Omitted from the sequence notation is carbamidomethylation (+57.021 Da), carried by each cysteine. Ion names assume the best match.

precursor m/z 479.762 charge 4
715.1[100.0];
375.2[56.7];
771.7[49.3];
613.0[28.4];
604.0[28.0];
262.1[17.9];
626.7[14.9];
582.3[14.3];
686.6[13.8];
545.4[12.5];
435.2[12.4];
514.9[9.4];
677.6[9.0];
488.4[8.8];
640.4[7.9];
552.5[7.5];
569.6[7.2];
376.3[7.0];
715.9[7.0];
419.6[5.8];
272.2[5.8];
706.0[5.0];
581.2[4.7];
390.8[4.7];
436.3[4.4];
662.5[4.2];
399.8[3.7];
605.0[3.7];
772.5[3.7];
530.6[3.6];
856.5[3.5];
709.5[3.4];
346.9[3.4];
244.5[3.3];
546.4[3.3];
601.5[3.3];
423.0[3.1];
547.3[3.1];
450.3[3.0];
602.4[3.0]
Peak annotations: y2+ +SR 262.1; y3+ +L 375.2; y4+ +L 488.4; y5+ +G 545.4; b5++ 272.2; b6+ +P 640.4; b11++ 613.0; b12++ +F 686.6; b13++ +G 715.1; b14++ +L 771.7; b14+++ 514.9; b11-H2O++ 604.0; b12-H2O++ 677.6; y3+ iso1 376.3; y5+ iso1 546.4
Best candidate: LGMLKPHCTVSFGLLSR (prob. 99%)
Chemical formula: C85H142N24O22S2; Intensity explained: 72%; Bond coverage: 7 of 16; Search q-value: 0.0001; Observed mass: 1915.019 Da; Order not shown by the fragments: L1-K5, H7-S11, S16-R17

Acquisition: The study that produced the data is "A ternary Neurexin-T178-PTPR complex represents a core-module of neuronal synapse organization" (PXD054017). The study covers Mus musculus and Rattus norvegicus. The sample: material: brain membrane fraction; genotype: NRX3 knockout; treatment: affinity purification with anti-NRX3; method: Orbitrap Elite, CID top10. Cleavage enzyme: trypsin. Fragmentation by CID. Fragments were measured at unit resolution, so match them within 0.5 m/z.